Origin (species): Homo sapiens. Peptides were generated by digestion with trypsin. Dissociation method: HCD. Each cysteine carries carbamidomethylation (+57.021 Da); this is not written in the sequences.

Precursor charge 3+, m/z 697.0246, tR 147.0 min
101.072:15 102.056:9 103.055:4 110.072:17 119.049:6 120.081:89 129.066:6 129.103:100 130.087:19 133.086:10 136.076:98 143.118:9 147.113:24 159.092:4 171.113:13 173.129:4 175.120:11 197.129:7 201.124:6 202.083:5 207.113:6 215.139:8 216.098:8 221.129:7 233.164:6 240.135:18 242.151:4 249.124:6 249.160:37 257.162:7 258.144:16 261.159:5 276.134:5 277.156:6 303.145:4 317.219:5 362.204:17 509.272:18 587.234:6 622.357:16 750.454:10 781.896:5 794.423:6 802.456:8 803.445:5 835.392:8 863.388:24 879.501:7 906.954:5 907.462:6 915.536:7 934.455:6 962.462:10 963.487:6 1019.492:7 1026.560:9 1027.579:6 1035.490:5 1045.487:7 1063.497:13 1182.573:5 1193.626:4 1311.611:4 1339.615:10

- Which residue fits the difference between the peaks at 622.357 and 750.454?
  The residue mass of lysine (K) is 128.095, which matches the gap of 128.097.

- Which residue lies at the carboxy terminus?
  Lysine [K].

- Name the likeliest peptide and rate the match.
  1) YLEDRGEVTFEKIFSQK - 99%

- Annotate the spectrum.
  101.072: imm(Q), 102.056: imm(E), 120.081: imm(F), 129.103: y1-H2O, 130.087: y1-NH3, 136.076: imm(Y), 147.113: y1, 173.129: int. VT-CO, 201.124: int. VT, 216.098: int. SQ, 221.129: int. TF-CO, 233.164: int. IF-CO, 249.124: int. TF, 249.160: a2, 257.162: y2-H2O, 258.144: y2-NH3, 261.159: int. IF, 277.156: b2, 362.204: y3, 509.272: y4, 622.357: y5, 750.454: y6, 781.896: b13-H2O^2+, 835.392: a7, 863.388: b7, 879.501: y7, 906.954: y15^2+, 907.462: y15^2+ isotope, 962.462: b8, 963.487: y16^2+, 1026.560: y8, 1045.487: b9-H2O, 1063.497: b9, 1339.615: b11

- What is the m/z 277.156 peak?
  m/z 277.156, ion b2, the first 2 residues (YL), charge 1+.

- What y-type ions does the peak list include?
  y1, y3, y4, y5, y6, y7, y8, y15 and y16.